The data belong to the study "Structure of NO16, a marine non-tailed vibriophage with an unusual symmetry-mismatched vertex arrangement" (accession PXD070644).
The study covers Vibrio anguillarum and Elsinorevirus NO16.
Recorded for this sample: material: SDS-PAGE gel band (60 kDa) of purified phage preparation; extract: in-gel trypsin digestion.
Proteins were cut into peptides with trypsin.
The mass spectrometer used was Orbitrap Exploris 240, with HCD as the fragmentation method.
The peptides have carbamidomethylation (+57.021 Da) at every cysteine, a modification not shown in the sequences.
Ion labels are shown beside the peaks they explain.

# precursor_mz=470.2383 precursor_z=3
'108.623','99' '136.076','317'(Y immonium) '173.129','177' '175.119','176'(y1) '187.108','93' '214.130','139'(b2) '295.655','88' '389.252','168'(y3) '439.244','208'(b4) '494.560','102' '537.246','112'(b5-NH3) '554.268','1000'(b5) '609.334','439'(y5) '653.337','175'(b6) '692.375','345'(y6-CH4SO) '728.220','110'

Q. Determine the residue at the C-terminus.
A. Residue: arginine (R).

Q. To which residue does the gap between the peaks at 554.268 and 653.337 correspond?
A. With a residue mass of 99.068, valine (V) matches the gap of 99.069.

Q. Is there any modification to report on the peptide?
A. Yes. To be listed: oxidation on M7.

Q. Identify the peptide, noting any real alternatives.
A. RGPQDVM(+15.99)GYITR
Chance of being right: 0.99

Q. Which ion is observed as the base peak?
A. The signal at m/z 554.268 corresponds to b5, namely the first 5 residues (RGPQD), charge 1+.

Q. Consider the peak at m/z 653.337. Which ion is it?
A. The annotation at m/z 653.337 is b6, which stands for the first 6 residues (RGPQDV), charge 1+.

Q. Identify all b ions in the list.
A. b2, b4, b5 and b6.

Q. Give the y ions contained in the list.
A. y1, y3 and y5.